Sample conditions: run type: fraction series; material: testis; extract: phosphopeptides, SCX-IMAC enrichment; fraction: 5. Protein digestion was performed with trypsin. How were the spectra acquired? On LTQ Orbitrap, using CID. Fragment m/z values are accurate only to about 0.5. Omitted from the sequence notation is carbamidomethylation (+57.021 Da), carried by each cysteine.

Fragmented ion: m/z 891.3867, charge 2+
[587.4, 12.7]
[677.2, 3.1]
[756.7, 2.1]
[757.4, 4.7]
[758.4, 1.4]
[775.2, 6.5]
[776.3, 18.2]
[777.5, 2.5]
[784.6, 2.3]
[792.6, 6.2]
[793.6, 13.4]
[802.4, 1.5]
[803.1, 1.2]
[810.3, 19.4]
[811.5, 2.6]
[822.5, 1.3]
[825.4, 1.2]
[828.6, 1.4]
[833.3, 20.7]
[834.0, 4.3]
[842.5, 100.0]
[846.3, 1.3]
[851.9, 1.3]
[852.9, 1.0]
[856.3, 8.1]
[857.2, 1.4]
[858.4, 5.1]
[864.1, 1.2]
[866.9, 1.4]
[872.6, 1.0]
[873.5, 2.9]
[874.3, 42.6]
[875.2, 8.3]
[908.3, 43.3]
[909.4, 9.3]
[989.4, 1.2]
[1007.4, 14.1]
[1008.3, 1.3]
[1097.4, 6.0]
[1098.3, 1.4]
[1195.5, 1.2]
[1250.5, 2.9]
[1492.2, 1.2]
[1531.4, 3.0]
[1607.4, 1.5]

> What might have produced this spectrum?
1. HLGGS(ph)GSVVPGS(ph)PSLDR	90%
2. HLGGSGS(ph)VVPGS(ph)PSLDR	5%

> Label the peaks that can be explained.
587.4 y5
677.2 b8-98
775.2 b8
776.3 b9-98
777.5 b9-98 13C
810.3 y8-98
842.5 prec-98^2+
856.3 b9-18
857.2 b9-18 13C
873.5 b10-98
874.3 b9
875.2 b9 13C
908.3 y8
989.4 y9-18
1007.4 y9
1097.4 b12-98
1098.3 b12-98 13C
1250.5 y12
1531.4 y15